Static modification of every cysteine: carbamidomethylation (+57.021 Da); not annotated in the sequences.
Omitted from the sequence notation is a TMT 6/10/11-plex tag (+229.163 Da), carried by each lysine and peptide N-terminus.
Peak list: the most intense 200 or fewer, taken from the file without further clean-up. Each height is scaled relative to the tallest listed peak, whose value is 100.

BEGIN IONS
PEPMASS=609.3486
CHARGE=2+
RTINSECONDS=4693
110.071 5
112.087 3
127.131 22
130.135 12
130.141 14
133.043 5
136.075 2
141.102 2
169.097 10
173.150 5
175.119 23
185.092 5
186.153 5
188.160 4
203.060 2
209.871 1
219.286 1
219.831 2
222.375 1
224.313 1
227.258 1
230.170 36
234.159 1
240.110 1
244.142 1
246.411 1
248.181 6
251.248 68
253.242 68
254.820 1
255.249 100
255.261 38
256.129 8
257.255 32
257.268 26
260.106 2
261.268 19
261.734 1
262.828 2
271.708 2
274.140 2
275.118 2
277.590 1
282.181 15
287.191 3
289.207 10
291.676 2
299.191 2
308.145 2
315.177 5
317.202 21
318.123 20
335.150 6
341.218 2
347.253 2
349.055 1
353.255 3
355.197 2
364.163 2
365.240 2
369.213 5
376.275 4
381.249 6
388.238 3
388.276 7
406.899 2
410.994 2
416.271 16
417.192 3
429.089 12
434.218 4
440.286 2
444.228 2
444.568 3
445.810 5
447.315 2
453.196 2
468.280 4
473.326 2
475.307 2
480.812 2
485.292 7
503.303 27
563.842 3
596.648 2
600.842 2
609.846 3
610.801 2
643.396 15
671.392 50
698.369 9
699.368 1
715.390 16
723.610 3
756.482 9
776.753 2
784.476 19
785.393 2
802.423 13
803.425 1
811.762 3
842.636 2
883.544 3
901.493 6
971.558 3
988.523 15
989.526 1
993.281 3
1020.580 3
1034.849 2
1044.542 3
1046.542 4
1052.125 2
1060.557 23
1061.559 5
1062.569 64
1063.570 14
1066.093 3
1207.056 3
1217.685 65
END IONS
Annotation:
precursor	1217.685
b5	671.392
tag ion	230.170
b3	503.303
y1	175.119
reporter ion	127.131
b1	317.202
y2-NH3	318.123
b6	784.476
y6	715.390
b2	416.271
a5	643.396
int PAL	282.181
reporter ion	130.141
y7	802.423
reporter ion	130.135
a1	289.207
a6	756.482
y6-NH3	698.369
int SPA	256.129
b3-H2O	485.292
a2	388.276
y2	335.150
y8	901.493
int PALV	381.249
int SPAL	369.213
imm. C(cam)	133.043
y3	434.218
b7	883.544
y3-NH3	417.192
imm. R-NH3	112.087
int ALVC	444.228
y7-NH3	785.393
a3	475.307
int VSPA	355.197
y6-NH3 iso1	699.368
y7 iso1	803.425
Candidate peptides:
#1 SVSPALVCR, 0.99
Modified residues: only the fixed ones
Chemical formula: C49[13C]4H93N14[15N]O15S
Theoretical neutral mass: 1216.6801 Da
Precursor error: +2.1 ppm
Explained intensity: 42%
Backbone bonds with an ion: 7 of 8
Protein match: Cullin-associated and neddylation-dissociated 1 (A0A3Q2GPY2)
Residues: 374-382
Measured neutral mass: 1216.683 Da

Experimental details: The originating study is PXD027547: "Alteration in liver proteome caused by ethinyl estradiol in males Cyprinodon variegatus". Organism(s): Cyprinodon variegatus. Digestion enzyme: trypsin. The instrument was LTQ Orbitrap Elite.